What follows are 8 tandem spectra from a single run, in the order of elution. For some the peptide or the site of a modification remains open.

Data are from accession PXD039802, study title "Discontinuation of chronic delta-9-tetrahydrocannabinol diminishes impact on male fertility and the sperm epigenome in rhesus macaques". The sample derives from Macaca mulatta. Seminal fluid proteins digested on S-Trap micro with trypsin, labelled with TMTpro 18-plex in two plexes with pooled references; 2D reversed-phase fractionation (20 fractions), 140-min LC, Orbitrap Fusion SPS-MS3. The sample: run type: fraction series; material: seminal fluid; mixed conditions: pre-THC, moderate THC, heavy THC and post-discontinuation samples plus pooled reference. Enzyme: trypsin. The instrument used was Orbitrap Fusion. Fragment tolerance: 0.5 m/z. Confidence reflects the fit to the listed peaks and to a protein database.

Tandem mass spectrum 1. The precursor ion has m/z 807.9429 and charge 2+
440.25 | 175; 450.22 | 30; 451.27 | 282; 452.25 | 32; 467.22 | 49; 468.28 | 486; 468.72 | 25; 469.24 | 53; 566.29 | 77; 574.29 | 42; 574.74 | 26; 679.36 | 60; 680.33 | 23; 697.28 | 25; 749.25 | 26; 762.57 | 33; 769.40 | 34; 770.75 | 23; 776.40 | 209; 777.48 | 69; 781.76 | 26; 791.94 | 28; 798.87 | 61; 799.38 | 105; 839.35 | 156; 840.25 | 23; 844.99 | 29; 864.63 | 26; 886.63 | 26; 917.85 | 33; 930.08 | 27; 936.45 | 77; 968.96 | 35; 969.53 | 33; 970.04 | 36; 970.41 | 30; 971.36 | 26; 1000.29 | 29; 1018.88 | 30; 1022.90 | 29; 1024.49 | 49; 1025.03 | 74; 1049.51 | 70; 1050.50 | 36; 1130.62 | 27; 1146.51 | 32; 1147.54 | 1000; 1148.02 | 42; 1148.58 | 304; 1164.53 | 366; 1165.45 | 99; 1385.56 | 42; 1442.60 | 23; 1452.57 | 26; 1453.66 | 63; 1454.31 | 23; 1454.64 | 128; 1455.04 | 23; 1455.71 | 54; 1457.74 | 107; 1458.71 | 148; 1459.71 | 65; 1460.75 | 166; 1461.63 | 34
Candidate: (tmtpro)-YPNC(cam)PLDK(tmtpro)
Estimated probability: 99%
Next best: -
Precursor mass error: -1.2 ppm
Intensity explained: 57%
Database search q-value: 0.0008
Neutral mass: 1613.871 Da
What each peak is:
451.27: y1
566.29: y2
776.40: y4
1147.54: y7
574.29: y7(2+)
468.28: b1
839.35: b4
1049.51: b6
1164.53: b7
1130.62: y7-NH3
1146.51: b7-H2O
440.25: a1
798.87: precursor-H2O(2+)
452.25: y1 13C
777.48: y4 13C
840.25: b4 13C
1165.45: b7 13C

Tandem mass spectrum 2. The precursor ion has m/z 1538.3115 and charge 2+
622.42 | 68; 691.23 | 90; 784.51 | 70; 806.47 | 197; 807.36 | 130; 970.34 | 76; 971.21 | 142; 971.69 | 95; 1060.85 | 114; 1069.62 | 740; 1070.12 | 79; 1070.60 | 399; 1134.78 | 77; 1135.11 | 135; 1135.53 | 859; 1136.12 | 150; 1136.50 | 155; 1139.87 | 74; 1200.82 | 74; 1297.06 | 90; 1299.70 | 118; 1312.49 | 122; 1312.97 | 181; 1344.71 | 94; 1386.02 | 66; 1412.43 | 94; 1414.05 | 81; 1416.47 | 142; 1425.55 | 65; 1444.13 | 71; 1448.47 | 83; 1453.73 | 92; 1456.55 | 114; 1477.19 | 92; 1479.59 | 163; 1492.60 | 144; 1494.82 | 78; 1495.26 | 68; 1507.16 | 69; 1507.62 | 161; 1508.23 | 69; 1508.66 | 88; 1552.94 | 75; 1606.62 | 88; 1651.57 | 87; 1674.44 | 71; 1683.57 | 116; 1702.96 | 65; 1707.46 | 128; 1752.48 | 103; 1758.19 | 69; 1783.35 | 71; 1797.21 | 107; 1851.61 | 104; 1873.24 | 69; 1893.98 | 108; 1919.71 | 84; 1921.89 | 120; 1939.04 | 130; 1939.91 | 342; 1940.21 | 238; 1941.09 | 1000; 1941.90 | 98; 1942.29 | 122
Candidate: (tmtpro)-AWEDTLDK(tmtpro)YC(cam)DREYAVK(tmtpro) as its M+1 isotope
Estimated probability: 99%
Next best: -
Intensity explained: 30%
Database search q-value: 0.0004
Neutral mass: 3074.608 Da (M+1 peak)
What each peak is:
784.51: y4
1069.62: y6
1344.71: y8
1507.62: y9
1939.91: y10
1135.11: y13(2+)
691.23: b3
806.47: b4
1135.53: b7
1702.96: a9
807.36: b4 13C

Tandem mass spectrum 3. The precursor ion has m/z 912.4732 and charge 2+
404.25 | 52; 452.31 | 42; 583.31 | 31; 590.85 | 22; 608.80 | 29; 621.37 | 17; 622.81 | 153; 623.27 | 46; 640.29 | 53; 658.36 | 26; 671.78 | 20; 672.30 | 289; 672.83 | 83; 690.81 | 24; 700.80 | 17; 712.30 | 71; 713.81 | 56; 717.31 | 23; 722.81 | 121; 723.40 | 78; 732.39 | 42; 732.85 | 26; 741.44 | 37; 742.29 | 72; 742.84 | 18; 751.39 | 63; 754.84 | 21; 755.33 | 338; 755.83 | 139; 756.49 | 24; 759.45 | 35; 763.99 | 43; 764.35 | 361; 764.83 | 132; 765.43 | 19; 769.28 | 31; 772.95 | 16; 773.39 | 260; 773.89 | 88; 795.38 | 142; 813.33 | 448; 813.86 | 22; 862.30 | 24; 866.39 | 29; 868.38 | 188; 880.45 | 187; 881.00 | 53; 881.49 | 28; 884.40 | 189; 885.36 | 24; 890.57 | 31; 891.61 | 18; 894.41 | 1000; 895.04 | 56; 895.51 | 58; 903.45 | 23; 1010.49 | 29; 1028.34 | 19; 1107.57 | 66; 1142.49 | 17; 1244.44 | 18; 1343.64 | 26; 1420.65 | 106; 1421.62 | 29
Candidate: (tmtpro)-VPM(ox)MSLQHVTTPY
Estimated probability: 55%
Next best: (tmtpro)-VPMM(ox)SLQHVTTPY (40%)
Neutral mass: 1822.932 Da
What each peak is (best match):
717.31: y6
1420.65: y12
404.25: b1
866.39: b5
1107.57: b7
622.81: b8(2+)
1343.64: b9
672.30: b9(2+)
722.81: b10(2+)
773.39: b11(2+)
764.35: b11-H2O(2+)
751.39: a4
903.45: precursor-H2O(2+)
1421.62: y12 13C

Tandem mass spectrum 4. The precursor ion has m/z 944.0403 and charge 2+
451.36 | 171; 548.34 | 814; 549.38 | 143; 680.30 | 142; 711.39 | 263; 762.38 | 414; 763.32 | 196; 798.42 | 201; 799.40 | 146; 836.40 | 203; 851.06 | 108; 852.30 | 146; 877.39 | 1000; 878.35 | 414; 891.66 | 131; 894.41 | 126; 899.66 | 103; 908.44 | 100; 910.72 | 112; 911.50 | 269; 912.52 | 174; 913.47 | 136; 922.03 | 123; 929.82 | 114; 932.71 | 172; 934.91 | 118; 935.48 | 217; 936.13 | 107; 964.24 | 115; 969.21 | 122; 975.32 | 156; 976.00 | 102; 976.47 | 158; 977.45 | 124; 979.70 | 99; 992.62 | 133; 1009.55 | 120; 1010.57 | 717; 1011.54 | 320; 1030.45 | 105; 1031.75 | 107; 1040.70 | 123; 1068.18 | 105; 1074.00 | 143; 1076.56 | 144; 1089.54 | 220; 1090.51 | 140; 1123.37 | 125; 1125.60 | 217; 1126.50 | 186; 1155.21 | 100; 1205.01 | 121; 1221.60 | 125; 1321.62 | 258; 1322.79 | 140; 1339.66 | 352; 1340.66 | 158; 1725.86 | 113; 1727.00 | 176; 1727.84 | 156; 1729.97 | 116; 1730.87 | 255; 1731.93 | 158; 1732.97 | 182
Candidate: (tmtpro)-TNLEN(deam)VLSYPK(tmtpro)
Estimated probability: 98%
Next best: -
Precursor mass error: +0.8 ppm
Intensity explained: 57%
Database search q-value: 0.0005
Neutral mass: 1886.066 Da
What each peak is:
451.36: y1
548.34: y2
711.39: y3
798.42: y4
911.50: y5
1010.57: y6
1125.60: y7
762.38: b4
877.39: b5
976.47: b6
1089.54: b7
1339.66: b9
1321.62: b9-H2O
934.91: precursor-H2O(2+)
549.38: y2 13C
763.32: b4 13C
878.35: b5 13C
912.52: y5 13C
977.45: b6 13C
1011.54: y6 13C
1090.51: b7 13C
1126.50: y7 13C
1322.79: b9-H2O 13C
1340.66: b9 13C

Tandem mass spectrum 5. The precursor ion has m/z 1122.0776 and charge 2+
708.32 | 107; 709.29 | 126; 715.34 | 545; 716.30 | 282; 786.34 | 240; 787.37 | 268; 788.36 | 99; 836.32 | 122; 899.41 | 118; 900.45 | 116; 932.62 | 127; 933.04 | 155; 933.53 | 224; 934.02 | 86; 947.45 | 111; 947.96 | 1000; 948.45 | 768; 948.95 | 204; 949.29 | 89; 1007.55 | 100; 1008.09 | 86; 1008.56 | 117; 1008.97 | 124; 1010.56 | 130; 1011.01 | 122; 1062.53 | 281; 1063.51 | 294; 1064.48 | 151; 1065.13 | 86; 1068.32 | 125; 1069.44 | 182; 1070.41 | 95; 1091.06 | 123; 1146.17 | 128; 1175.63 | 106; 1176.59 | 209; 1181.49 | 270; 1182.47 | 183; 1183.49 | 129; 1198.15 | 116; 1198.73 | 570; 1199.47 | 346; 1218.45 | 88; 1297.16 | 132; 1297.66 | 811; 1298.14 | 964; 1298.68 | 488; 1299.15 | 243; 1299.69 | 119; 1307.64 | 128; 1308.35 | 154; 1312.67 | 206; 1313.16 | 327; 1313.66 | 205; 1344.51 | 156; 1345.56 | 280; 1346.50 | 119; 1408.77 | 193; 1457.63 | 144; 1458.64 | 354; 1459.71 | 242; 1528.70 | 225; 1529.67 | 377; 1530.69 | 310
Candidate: (tmtpro)-GC(cam)GEQTMIYLAPTLAASR
Estimated probability: 85%
Next best: -
Precursor mass error: -0.2 ppm
Intensity explained: 19%
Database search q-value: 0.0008
Neutral mass: 2242.141 Da
What each peak is:
715.34: y7
786.34: y8
899.41: y9
1062.53: y10
1175.63: y11
708.32: b4
836.32: b5
1068.32: b7
1181.49: b8
1344.51: b9
1457.63: b10
1528.70: b11
716.30: y7 13C
1182.47: b8 13C

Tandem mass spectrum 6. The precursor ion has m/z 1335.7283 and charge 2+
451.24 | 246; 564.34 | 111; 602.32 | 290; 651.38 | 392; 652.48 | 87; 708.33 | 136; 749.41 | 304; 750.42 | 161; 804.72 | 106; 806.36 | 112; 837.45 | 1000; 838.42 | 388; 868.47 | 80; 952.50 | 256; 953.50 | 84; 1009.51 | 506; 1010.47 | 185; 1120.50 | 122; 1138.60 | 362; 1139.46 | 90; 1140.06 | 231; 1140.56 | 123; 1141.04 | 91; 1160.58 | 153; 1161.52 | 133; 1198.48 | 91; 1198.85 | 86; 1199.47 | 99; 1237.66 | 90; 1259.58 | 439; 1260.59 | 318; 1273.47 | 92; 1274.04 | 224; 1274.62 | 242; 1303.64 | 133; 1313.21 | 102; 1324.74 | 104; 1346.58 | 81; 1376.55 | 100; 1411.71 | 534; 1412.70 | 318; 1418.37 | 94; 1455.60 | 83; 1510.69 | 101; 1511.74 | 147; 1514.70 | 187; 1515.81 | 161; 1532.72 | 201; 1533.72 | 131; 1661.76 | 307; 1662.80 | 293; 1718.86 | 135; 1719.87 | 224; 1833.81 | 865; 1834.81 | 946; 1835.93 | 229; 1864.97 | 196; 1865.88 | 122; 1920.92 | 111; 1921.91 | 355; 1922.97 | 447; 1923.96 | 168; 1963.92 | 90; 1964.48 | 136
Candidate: (tmtpro)-SPIFGPQEVSSVEGN(deam)SVSIK(tmtpro)
Estimated probability: 99%
Next best: -
Precursor mass error: +0.4 ppm
Intensity explained: 80%
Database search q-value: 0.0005
Neutral mass: 2669.442 Da
What each peak is:
451.24: y1
564.34: y2
651.38: y3
750.42: y4
837.45: y5
952.50: y6
1009.51: y7
1138.60: y8
1237.66: y9
1324.74: y10
1411.71: y11
1510.69: y12
1864.97: y15
1921.91: y16
1140.06: y19(2+)
602.32: b3
749.41: b4
806.36: b5
1160.58: b8
1259.58: b9
1346.58: b10
1532.72: b12
1661.76: b13
1718.86: b14
1833.81: b15
1920.92: b16
1120.50: y8-H2O
1514.70: b12-H2O
652.48: y3 13C
838.42: y5 13C
953.50: y6 13C
1010.47: y7 13C
1139.46: y8 13C
1161.52: b8 13C
1260.59: b9 13C
1412.70: y11 13C
1515.81: b12-H2O 13C
1533.72: b12 13C
1662.80: b13 13C
1834.81: b15 13C
1865.88: y15 13C
1922.97: y16 13C

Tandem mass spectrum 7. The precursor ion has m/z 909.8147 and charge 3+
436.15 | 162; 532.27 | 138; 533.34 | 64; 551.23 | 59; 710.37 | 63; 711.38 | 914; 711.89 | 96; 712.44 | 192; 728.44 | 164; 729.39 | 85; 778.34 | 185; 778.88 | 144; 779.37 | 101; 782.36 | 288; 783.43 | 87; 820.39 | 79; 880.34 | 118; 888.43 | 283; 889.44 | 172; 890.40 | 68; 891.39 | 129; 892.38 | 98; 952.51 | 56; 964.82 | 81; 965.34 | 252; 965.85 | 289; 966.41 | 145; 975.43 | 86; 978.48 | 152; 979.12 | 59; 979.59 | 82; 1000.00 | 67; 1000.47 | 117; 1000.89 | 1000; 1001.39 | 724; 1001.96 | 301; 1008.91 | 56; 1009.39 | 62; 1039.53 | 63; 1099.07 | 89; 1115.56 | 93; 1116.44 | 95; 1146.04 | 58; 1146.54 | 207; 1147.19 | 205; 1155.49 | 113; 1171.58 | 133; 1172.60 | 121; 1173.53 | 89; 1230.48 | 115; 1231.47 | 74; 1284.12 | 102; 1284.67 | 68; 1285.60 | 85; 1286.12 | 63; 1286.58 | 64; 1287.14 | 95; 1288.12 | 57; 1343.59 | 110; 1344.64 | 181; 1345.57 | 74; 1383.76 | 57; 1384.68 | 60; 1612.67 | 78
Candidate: (tmtpro)-INPVC(cam)PADLVIDHSIQVDFNR as its M+1 isotope
Estimated probability: 55%
Next best: (tmtpro)-INPVC(cam)PADLVIDHSIQ(deam)VDFNR (5%); (tmtpro)-IN(deam)PVC(cam)PADLVIDHSIQVDFNR (5%)
Neutral mass: 2726.422 Da (M+1 peak)
What each peak is (best match):
436.15: y3
551.23: y4
778.34: y6
891.39: y7
978.48: y8
1115.56: y9
1230.48: y10
1343.59: y11
778.88: y13(2+)
1000.47: y17(2+)
1155.49: y20(2+)
532.27: b2
728.44: b4
888.43: b5
1171.58: b8
1284.67: b9
1383.76: b10
975.43: b15(2+)
710.37: b4-H2O
711.38: b4-NH3
533.34: b2 13C
729.39: b4 13C
889.44: b5 13C
1172.60: b8 13C
1231.47: y10 13C
1384.68: b10 13C

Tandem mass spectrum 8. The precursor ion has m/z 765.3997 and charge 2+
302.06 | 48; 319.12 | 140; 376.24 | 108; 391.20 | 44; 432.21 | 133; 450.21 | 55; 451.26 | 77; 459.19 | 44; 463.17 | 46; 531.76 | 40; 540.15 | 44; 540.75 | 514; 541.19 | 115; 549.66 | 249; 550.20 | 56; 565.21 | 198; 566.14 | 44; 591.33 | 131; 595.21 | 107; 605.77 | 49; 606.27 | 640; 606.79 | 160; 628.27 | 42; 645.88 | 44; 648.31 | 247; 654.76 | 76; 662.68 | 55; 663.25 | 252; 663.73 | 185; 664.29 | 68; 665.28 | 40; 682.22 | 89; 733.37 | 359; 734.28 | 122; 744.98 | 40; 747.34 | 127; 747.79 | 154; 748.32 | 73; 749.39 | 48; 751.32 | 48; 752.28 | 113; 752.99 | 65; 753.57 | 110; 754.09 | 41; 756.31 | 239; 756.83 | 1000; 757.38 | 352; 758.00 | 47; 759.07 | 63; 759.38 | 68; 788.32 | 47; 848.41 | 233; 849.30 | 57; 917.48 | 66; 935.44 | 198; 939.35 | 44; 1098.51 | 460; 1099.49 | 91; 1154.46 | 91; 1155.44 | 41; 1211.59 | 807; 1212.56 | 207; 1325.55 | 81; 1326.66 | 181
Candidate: (tmtpro)-ASQGISSYLNW
Estimated probability: 99%
Next best: -
Precursor mass error: +0.1 ppm
Intensity explained: 54%
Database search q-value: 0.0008
Neutral mass: 1528.785 Da
What each peak is:
319.12: y2
432.21: y3
595.21: y4
682.22: y5
939.35: y8
1154.46: y10
376.24: b1
463.17: b2
591.33: b3
648.31: b4
848.41: b6
935.44: b7
1098.51: b8
1211.59: b9
1325.55: b10
302.06: y2-NH3
751.32: y6-H2O
752.28: y6-NH3
917.48: b7-H2O
733.37: a5
756.83: precursor-H2O(2+)
757.38: precursor-NH3(2+)
849.30: b6 13C
1099.49: b8 13C
1155.44: y10 13C
1212.56: b9 13C